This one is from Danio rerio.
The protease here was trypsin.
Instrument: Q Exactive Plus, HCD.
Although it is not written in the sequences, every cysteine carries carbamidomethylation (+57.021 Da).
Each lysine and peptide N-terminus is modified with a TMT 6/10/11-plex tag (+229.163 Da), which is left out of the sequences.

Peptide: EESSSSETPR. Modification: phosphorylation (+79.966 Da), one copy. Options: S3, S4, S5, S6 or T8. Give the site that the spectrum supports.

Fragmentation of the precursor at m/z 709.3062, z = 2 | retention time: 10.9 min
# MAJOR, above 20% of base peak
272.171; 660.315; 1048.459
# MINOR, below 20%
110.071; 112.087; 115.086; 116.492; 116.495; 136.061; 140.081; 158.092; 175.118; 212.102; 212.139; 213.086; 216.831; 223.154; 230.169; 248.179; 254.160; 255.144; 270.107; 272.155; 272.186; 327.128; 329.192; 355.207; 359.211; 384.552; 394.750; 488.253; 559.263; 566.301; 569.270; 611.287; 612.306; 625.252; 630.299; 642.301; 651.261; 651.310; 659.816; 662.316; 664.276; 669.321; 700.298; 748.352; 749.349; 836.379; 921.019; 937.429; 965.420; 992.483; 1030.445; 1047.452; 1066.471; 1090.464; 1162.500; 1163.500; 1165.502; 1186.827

Evidence: b6 at 836.379 and b7 at 965.420. Fits T8. Does not fit S6. The evidence from b5 at 749.349, b6 at 836.379 and b7 at 965.420 fits T8 and not S5. Ion evidence (b5 at 749.349, b6 at 836.379 and b7 at 965.420) fits T8, not S4. With the modification at T8, the peptide reads EESSSSET(ph)PR.

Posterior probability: 0.99
Identified fragments: precursor-H3PO4²⁺ = 660.32, y2 = 272.17, b8-H3PO4 = 1048.46, y1 = 175.12, y2-NH3 = 255.14, y3-H3PO4 = 355.21, cleaved tag = 230.17, b5 = 749.35, immonium R-NH3 = 112.09, b7 = 965.42, b1 = 359.21, b2 = 488.25, b6 = 836.38, y1-NH3 = 158.09, precursor-H2O²⁺ = 700.30, y2-H2O = 254.16, b4 = 662.32, a7 = 937.43